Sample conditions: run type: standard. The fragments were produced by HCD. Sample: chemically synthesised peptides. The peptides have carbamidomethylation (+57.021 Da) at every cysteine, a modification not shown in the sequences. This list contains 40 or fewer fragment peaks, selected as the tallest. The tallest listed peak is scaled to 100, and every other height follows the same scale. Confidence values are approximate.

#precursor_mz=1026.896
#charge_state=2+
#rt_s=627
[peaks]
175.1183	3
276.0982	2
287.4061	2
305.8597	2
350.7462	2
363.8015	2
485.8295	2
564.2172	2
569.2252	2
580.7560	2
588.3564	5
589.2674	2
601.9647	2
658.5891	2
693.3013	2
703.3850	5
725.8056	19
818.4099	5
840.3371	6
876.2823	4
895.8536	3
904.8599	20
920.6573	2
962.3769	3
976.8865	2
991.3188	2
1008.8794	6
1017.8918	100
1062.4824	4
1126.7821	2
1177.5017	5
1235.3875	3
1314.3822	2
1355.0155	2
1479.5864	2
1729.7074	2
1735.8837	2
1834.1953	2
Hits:
1) EDENDASDDEDDDEKRR (confidence 99%)
Modified residues: none
Elemental formula: C76H117N25O42
Residues whose order the peaks leave open: N4-D5, A6-D8, E10-D11, E14-R16
Interpreted peaks: 175.1183 [y1], 588.3564 [y4], 703.3850 [y5], 725.8056 [y12 2+], 818.4099 [y6], 840.3371 [y14 2+], 876.2823 [b8], 895.8536 [y15-H2O 2+], 904.8599 [y15 2+], 962.3769 [y16 2+], 991.3188 [b9], 1017.8918 [parent-H2O 2+], 1062.4824 [y8], 1177.5017 [y9], 1235.3875 [b11]